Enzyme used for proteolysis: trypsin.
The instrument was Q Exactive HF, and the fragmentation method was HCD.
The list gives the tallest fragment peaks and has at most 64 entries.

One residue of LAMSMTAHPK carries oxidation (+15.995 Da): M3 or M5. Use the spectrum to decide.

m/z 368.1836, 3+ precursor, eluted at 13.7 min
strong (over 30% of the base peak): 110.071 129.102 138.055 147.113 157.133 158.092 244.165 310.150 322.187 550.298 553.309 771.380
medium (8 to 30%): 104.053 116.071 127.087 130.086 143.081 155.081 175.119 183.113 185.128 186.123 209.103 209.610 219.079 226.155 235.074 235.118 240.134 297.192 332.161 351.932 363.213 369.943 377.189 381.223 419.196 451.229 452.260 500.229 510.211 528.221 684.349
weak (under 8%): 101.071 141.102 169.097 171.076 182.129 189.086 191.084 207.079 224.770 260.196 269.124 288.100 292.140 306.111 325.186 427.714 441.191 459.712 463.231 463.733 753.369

Localized to M3: LAM(ox)SMTAHPK. The observation of b4 at 419.196, y6 at 684.349 and y7 at 771.380 is consistent with M3 and inconsistent with M5.

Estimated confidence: confident, 99%
Fragment annotation:
  147.113 y1
  244.165 y2
  381.223 y3
  452.260 y4
  553.309 y5
  684.349 y6
  771.380 y7
  459.712 y8++
  185.128 b2
  332.161 b3
  419.196 b4
  129.102 y1-H2O
  130.086 y1-NH3
  226.155 y2-H2O
  363.213 y3-H2O
  753.369 y7-H2O
  377.189 y7-H2O++
  427.714 y8-CH4SO++
  157.133 a2
  288.100 internal AM(ox)S-H2O
  292.140 internal TAH-H2O
  306.111 internal AM(ox)S
  310.150 internal TAH
  441.191 internal MTAH
  104.053 M immonium
  110.071 H immonium